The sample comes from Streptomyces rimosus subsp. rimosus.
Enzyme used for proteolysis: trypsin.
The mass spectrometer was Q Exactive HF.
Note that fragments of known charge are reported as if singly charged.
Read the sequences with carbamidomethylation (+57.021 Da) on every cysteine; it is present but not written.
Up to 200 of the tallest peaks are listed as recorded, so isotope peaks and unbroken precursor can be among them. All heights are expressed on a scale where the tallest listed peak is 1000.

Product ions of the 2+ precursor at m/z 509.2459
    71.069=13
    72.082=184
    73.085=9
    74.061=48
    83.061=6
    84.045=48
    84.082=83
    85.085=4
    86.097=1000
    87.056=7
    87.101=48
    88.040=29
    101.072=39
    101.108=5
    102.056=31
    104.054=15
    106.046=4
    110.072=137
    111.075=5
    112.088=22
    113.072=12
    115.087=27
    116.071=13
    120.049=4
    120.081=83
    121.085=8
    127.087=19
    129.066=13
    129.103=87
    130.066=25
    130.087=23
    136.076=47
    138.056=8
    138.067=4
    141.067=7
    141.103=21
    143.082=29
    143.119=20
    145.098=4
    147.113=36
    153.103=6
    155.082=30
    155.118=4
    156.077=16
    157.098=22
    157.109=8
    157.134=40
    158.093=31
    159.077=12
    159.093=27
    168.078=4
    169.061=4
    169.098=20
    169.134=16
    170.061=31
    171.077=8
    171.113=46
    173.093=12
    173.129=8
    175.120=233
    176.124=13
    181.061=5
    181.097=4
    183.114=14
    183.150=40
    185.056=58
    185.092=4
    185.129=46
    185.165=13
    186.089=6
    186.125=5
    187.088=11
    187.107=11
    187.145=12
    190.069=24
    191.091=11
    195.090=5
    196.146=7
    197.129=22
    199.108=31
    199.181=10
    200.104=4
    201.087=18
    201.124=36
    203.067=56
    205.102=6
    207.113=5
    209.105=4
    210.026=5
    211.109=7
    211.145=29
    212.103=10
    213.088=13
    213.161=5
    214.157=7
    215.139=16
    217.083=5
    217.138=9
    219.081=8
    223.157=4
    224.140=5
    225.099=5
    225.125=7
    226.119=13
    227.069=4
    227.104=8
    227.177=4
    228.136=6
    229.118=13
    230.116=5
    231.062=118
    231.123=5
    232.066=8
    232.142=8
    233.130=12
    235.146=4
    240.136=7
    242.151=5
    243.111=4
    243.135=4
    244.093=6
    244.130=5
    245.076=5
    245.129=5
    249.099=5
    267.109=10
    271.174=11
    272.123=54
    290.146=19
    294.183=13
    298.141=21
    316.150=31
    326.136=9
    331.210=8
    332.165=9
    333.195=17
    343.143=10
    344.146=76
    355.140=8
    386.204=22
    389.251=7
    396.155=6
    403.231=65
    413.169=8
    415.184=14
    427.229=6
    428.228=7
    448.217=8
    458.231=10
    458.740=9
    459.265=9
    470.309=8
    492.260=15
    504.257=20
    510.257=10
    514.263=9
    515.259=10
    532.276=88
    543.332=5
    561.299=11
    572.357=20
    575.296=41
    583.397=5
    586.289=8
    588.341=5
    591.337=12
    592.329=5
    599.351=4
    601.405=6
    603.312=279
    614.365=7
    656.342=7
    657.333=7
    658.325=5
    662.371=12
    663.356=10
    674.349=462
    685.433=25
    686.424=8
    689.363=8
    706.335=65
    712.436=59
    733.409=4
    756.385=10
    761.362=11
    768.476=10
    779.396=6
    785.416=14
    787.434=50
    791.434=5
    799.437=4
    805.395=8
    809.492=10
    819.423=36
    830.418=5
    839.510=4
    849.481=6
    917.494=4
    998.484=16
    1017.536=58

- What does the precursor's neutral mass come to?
  By the relation M = (m/z − 1.00728) × 2, M is 1016.477 Da.

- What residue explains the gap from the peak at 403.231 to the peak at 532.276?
  Gap: 129.045 | Match: glutamate (E) | Residue mass: 129.043

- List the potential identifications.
  DDIAAELDR, 99%

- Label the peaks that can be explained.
  84.045 imm. E-H2O, 86.097 imm. L/I, 87.101 imm. L/I M+1, 88.040 a1, 102.056 imm. E, 112.088 imm. R-NH3, 115.087 int AA-CO, 143.082 int AA, 157.109 y1-H2O, 157.134 int IA-CO, 158.093 y1-NH3, 173.093 int AE-CO, 175.120 y1, 176.124 y1 M+1, 185.129 int IA, 201.087 int AE, 201.124 int DI-CO, 203.067 a2, 215.139 int EL-CO, 225.125 int EL-H2O, 229.118 int DI, 231.062 b2, 232.066 b2 M+1, 243.135 int EL, 272.123 int AAE, 290.146 y2, 316.150 a3, 326.136 b3-H2O, 344.146 b3, 386.204 y3-NH3, 403.231 y3, 415.184 b4, 514.263 y4-H2O, 532.276 y4, 586.289 y5-NH3, 603.312 y5, 656.342 y6-H2O, 674.349 y6, 787.434 y7

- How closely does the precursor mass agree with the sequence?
  Calculated m/z: 509.2460; error: -0.2 ppm.